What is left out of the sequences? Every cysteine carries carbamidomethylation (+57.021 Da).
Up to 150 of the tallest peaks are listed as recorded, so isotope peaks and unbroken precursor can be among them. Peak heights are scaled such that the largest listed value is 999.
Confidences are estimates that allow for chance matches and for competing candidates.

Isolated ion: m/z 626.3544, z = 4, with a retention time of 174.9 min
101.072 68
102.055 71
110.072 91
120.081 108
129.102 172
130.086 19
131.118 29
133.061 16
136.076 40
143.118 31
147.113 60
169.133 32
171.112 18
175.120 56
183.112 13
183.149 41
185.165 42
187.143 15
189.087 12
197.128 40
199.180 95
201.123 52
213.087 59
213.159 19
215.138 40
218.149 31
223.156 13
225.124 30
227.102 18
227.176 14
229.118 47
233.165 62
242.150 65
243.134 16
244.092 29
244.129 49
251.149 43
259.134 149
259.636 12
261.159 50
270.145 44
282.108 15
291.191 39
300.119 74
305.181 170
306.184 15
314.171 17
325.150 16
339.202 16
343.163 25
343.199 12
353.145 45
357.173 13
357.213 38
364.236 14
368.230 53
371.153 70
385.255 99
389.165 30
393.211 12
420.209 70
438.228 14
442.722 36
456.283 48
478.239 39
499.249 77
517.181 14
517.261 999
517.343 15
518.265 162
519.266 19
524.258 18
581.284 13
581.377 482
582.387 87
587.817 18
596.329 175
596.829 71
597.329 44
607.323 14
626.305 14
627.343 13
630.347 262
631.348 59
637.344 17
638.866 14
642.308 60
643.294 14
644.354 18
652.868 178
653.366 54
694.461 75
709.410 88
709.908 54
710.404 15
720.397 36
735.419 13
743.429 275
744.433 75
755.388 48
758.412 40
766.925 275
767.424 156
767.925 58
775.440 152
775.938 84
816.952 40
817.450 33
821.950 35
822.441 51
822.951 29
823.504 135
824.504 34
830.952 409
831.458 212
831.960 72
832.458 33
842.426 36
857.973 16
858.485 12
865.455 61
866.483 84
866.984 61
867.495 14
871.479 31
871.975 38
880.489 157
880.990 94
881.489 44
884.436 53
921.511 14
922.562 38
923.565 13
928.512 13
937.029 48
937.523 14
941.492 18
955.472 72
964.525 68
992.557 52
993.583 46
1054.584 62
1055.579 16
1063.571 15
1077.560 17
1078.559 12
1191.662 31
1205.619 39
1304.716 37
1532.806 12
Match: KDIVTNNGVIHLIDQVLIPDSAK
Estimated confidence: very strong
PTMs: none
Calculated monoisotopic mass: 2501.3853 Da
Bonds covered: 18 of 22
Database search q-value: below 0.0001
Protein's organism: Homo sapiens
Neutral mass: 2501.388 Da
Peak assignments: 147.11 (y1), 218.15 (y2), 305.18 (y3), 420.21 (y4), 517.26 (y5), 259.13 (y5²⁺), 630.35 (y6), 743.43 (y7), 244.13 (b2), 357.21 (b3), 456.28 (b4), 393.21 (b7²⁺), 842.43 (b8), 1054.58 (b10), 596.33 (b11²⁺), 1304.72 (b12), 652.87 (b12²⁺), 709.41 (b13²⁺), 766.93 (b14²⁺), 830.95 (b15²⁺), 880.49 (b16²⁺), 937.03 (b17²⁺), 993.58 (b18²⁺), 129.10 (y1-H2O), 130.09 (y1-NH3), 201.12 (y2-NH3), 499.25 (y5-H2O), 964.53 (y18-H2O²⁺), 227.10 (b2-NH3), 339.20 (b3-H2O), 587.82 (b11-NH3²⁺), 644.35 (b12-NH3²⁺), 758.41 (b14-NH3²⁺), 821.95 (b15-H2O²⁺), 822.44 (b15-NH3²⁺), 871.48 (b16-H2O²⁺), 871.98 (b16-NH3²⁺), 928.51 (b17-NH3²⁺), 185.17 (internal IV-CO), 199.18 (internal LI-CO), 213.09 (internal PD), 213.16 (internal IV), 223.16 (internal IH-CO), 227.18 (internal LI), 229.12 (internal DI), 244.09 (internal DQ), 251.15 (internal IH), 282.11 (internal PDS-H2O), 300.12 (internal PDS), 343.16 (internal DQV), 357.17 (internal IDQ), 364.24 (internal IHL), 371.15 (internal PDSA), 101.07 (imm(Q)), 110.07 (imm(H)), 259.64 (y5²⁺ 13C), 306.18 (y3 13C), 518.27 (y5 13C), 519.27 (y5 13C2), 596.83 (b11²⁺ 13C), 597.33 (b11²⁺ 13C2), 631.35 (y6 13C), 653.37 (b12²⁺ 13C), 709.91 (b13²⁺ 13C), 710.40 (b13²⁺ 13C2), 744.43 (y7 13C), 767.42 (b14²⁺ 13C), 767.93 (b14²⁺ 13C2), 831.46 (b15²⁺ 13C), 831.96 (b15²⁺ 13C2), 832.46 (b15²⁺ 13C3), 880.99 (b16²⁺ 13C), 881.49 (b16²⁺ 13C2), 937.52 (b17²⁺ 13C), 1055.58 (b10 13C)

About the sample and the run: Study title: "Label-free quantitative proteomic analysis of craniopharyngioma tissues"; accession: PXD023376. Sample from Homo sapiens. Conditions of this sample: material: tumor tissue; clinical group: adamantinomatous craniopharyngioma. Proteins were cut into peptides with trypsin. The peptide ions were fragmented by HCD; the mass spectrometer was Q Exactive Plus.